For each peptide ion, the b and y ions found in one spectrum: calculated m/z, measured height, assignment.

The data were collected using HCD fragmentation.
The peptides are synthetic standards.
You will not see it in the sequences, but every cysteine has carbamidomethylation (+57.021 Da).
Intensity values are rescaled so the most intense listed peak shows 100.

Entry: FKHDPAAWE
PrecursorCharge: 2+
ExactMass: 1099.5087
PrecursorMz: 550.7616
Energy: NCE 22
MZ: [148.060, 276.171, 334.140, 384.195, 405.177, 413.230, 477.227, 477.235, 528.257, 573.267, 625.309, 688.294, 696.346, 767.383, 825.353, 953.448, 953.463]
i: [12, 6, 28, 3, 4, 2, 100, 100, 35, 31, 1, 2, 9, 39, 7, 14, 14]
label: ["y1", "b2", "y2", "b7(2+)", "y3", "b3", "y8(2+)", "b8(2+)", "b4", "y5", "b5", "y6", "b6", "b7", "y7", "y8", "b8"]

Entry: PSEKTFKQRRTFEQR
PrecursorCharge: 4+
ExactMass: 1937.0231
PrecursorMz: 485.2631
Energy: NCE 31
MZ: [175.119, 185.092, 303.178, 418.722, 465.925, 499.608, 542.306, 545.958, 585.320, 588.644, 614.331]
i: [4, 3, 5, 1, 1, 3, 10, 2, 27, 1, 100]
label: ["y1", "b2", "y2", "y6(2+)", "y10(3+)", "y11(3+)", "y12(3+)", "b13(3+)", "y13(3+)", "b14(3+)", "y14(3+)"]

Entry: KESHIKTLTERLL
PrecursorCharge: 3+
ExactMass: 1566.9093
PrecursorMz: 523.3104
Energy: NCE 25
MZ: [132.102, 258.145, 316.192, 362.211, 412.735, 423.258, 469.277, 482.236, 487.306, 519.801, 530.330, 543.848, 595.320, 612.377, 631.377, 655.893, 720.414, 723.415, 744.461, 845.509, 973.604]
i: [59, 6, 17, 69, 29, 12, 48, 20, 42, 10, 15, 20, 40, 7, 68, 55, 100, 16, 29, 68, 12]
label: ["y1", "b2", "y5(2+)", "b6(2+)", "b7(2+)", "y7(2+)", "b8(2+)", "b4", "y8(2+)", "b9(2+)", "y4", "y9(2+)", "b5", "y10(2+)", "y5", "y11(2+)", "y12(2+)", "b6", "y6", "y7", "y8"]

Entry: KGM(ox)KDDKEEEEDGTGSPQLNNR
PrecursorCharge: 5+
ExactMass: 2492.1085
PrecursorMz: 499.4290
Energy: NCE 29
MZ: [167.083, 175.119, 258.648, 289.162, 322.677, 333.159, 346.158, 371.204, 402.848, 403.205, 410.205, 414.720, 445.863, 461.254, 474.726, 484.205, 503.212, 516.289, 536.895, 539.248, 555.902, 584.912, 603.769, 617.263, 644.347, 668.290, 691.308, 725.804, 741.400, 754.315, 773.342, 804.838, 833.349, 876.865]
i: [1, 5, 4, 7, 1, 1, 1, 65, 1, 63, 1, 2, 3, 1, 2, 6, 4, 100, 6, 3, 7, 11, 7, 4, 25, 6, 2, 7, 11, 12, 1, 8, 29, 13]
label: ["b3(2+)", "y1", "y4(2+)", "y2", "y5(2+)", "b3", "b6(2+)", "y6(2+)", "b10(3+)", "y3", "b7(2+)", "y7(2+)", "b11(3+)", "b4", "b8(2+)", "b12(3+)", "b13(3+)", "y4", "b14(3+)", "b9(2+)", "b15(3+)", "b16(3+)", "b10(2+)", "b17(3+)", "y5", "b11(2+)", "b6", "b12(2+)", "y6", "b13(2+)", "y14(2+)", "b14(2+)", "b15(2+)", "b16(2+)"]

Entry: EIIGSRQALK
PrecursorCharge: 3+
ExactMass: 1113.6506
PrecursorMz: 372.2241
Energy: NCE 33
MZ: [147.113, 243.134, 260.197, 308.200, 331.234, 351.716, 380.227, 436.769, 459.293, 493.311, 702.426, 759.447, 872.531]
i: [53, 3, 11, 1, 2, 6, 100, 32, 3, 1, 5, 36, 1]
label: ["y1", "b2", "y2", "y5(2+)", "y3", "y6(2+)", "y7(2+)", "y8(2+)", "y4", "y9(2+)", "y6", "y7", "y8"]

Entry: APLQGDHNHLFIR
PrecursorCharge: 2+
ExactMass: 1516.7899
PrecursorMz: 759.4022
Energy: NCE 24
MZ: [169.097, 175.119, 282.181, 288.203, 410.240, 435.271, 467.261, 468.762, 548.355, 554.786, 582.288, 618.815, 675.357, 685.414, 719.347, 723.884, 799.457, 833.390, 936.516, 970.449, 1051.543, 1083.533, 1108.565, 1230.601, 1236.623, 1343.686, 1349.707]
i: [17, 27, 12, 10, 20, 27, 4, 3, 19, 12, 45, 53, 75, 18, 15, 100, 22, 11, 52, 12, 11, 17, 54, 7, 26, 17, 16]
label: ["b2", "y1", "b3", "y2", "b4", "y3", "b5", "y7(2+)", "y4", "y9(2+)", "b6", "y10(2+)", "y11(2+)", "y5", "b7", "y12(2+)", "y6", "b8", "y7", "b9", "y8", "b10", "y9", "b11", "y10", "b12", "y11"]

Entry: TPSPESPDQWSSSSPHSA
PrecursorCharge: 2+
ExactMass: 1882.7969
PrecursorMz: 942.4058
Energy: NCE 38
MZ: [199.108, 286.140, 383.193, 411.199, 498.231, 512.235, 585.263, 599.267, 672.295, 759.327, 811.347, 939.405, 945.406, 1073.465, 1188.492, 1285.544, 1372.576, 1598.672]
i: [100, 39, 5, 82, 18, 11, 17, 10, 21, 40, 7, 11, 17, 11, 8, 26, 10, 6]
label: ["b2", "b3", "b4", "y4", "y5", "b5", "y6", "b6", "y7", "y8", "b8", "b9", "y9", "y10", "y11", "y12", "y13", "y15"]